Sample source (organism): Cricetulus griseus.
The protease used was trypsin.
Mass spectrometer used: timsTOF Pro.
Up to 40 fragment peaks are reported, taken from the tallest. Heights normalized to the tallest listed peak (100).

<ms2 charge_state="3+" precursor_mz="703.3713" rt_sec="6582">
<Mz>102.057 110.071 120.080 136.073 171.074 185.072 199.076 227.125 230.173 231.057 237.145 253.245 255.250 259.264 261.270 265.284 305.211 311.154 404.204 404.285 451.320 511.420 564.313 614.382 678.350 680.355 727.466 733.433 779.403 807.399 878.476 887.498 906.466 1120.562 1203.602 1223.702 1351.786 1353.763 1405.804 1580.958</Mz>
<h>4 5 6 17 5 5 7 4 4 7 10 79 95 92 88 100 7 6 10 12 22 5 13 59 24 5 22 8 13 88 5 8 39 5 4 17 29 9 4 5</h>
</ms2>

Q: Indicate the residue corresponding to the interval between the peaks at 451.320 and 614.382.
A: The step is 163.062; tyrosine (Y) has residue mass 163.063 and matches it.

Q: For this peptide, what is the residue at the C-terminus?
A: Lysine, i.e. K.

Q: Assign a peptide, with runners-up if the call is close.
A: (+304.21)-VC(+57.02)NEVVDTC(+57.02)LYK(+304.21) (0.99)

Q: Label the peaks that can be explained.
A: 404.29 [b_1], 451.32 [y_1], 564.31 [b_2], 614.38 [y_2], 678.35 [b_3], 727.47 [y_3], 779.40 [a_4], 807.40 [b_4], 878.48 [a_5], 887.50 [y_4], 906.47 [b_5], 1120.56 [b_7], 1203.60 [b_8-H2O]

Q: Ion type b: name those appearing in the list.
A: b1, b2, b3, b4, b5 and b7.

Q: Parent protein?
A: Protein phosphatase 1A (Ppm1a, A0A9J7G243), residues 281 to 292; number of other genes with the same peptide: 1.

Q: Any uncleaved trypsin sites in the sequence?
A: No missed sites.